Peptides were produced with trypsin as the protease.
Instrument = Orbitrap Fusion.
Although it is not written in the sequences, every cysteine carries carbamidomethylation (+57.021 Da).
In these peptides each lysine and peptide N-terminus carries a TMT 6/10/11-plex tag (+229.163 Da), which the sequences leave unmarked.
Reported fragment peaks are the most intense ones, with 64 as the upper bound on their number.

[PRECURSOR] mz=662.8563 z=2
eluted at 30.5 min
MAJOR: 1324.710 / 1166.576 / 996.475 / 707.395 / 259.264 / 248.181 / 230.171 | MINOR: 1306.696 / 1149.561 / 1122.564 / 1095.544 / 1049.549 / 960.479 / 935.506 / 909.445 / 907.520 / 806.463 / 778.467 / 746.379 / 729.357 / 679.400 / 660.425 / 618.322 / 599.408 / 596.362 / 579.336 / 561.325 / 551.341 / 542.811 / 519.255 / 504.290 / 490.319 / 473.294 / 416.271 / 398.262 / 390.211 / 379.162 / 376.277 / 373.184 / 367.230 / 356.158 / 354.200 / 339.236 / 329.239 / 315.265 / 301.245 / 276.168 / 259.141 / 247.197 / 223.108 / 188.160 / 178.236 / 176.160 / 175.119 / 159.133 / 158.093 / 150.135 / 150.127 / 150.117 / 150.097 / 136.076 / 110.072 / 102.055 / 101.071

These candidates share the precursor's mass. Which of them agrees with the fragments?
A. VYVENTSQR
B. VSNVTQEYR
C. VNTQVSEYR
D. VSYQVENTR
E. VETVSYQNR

Answer: D, VSYQVENTR.

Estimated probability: 99%
Matched peaks: {"101.071": "imm Q", "102.055": "imm E", "136.076": "imm Y", "158.093": "y1-17", "175.119": "y1", "230.171": "cleaved tag", "259.141": "y2-17", "276.168": "y2", "301.245": "a1", "329.239": "b1", "373.184": "y3-17", "379.162": "int(SYQ)", "390.211": "y3", "398.262": "b2-18", "416.271": "b2", "519.255": "y4", "551.341": "a3", "561.325": "b3-18", "579.336": "b3", "618.322": "y5", "679.400": "a4", "707.395": "b4", "729.357": "y6-17", "746.379": "y6", "778.467": "a5", "806.463": "b5", "909.445": "y7", "935.506": "b6", "996.475": "y8", "1049.549": "b7", "1324.710": "precursor"}